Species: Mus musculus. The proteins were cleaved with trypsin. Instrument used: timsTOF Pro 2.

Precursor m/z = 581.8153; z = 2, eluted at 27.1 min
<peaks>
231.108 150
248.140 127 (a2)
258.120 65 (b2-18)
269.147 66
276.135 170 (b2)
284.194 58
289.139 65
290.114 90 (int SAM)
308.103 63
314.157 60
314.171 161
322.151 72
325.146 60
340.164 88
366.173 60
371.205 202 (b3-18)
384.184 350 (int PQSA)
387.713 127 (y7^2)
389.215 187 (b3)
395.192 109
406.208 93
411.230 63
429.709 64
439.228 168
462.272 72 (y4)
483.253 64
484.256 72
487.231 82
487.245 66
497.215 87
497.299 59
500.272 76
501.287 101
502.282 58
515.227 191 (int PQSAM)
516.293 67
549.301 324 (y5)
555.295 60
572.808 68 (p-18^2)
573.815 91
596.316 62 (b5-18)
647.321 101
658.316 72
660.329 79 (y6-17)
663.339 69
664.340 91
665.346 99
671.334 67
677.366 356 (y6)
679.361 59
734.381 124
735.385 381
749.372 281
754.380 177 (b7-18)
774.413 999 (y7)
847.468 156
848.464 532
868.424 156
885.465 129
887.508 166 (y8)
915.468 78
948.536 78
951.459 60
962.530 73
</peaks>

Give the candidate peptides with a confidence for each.
QFLPQSAMLK
Match confidence: high, 99%
Could also be: none in contention

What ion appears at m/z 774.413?
m/z 774.413 is labelled y7, which refers to the last 7 residues (PQSAMLK), charge 1+.

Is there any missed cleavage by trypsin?
There are none.

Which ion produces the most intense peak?
The peak at m/z 774.413 is the ion y7, which here means the last 7 residues (PQSAMLK), charge 1+.

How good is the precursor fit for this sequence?
The expected m/z is 581.8181, making the error -4.8 ppm.